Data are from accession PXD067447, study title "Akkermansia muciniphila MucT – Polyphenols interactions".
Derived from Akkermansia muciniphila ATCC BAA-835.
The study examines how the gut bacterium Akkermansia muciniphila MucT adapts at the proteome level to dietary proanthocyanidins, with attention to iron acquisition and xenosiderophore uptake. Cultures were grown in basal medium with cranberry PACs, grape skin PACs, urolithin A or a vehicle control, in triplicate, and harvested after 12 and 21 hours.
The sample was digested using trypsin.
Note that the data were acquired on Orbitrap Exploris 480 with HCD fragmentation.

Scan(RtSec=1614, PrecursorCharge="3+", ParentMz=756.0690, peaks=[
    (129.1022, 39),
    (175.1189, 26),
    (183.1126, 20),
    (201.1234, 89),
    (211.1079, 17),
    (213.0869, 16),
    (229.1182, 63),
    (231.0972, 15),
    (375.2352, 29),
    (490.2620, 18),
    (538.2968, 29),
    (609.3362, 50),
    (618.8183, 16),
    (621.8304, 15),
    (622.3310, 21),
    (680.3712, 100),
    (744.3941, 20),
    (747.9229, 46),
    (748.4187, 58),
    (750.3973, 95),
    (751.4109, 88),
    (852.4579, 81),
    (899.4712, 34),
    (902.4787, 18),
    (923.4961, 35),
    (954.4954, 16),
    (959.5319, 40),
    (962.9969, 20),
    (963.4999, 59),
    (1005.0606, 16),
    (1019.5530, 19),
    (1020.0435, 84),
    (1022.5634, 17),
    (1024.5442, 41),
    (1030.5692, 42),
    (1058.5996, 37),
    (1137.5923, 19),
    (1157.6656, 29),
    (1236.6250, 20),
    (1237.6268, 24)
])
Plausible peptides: {"EVIQFREKPDTATAAAYLSR": "high"}
Modified residues: none | Error: +4.3 ppm | Matched intensity: 62% | Backbone bonds with an ion: 13 of 19 | Protein: mannose-1-phosphate guanylyltransferase (Amuc_1192, B2URD2) | Measured neutral mass: 2265.185 Da | Order not fixed by the main ion series: E1-V2, Q4-E7, P9-D10, L18-S19
Labelled peaks:
175.1189 y_1
201.1234 a_2
211.1079 b_2-H2O
213.0869 int PD
229.1182 b_2
375.2352 y_3
538.2968 y_4
609.3362 y_5
618.8183 y_12++
621.8304 b_10++
622.3310 b_10++ isotope
680.3712 y_6
750.3973 prec-NH3+++
751.4109 y_7
852.4579 y_8
902.4787 b_7
923.4961 y_9
962.9969 y_17++
1024.5442 y_10
1030.5692 b_8
1236.6250 y_12
1237.6268 y_12 isotope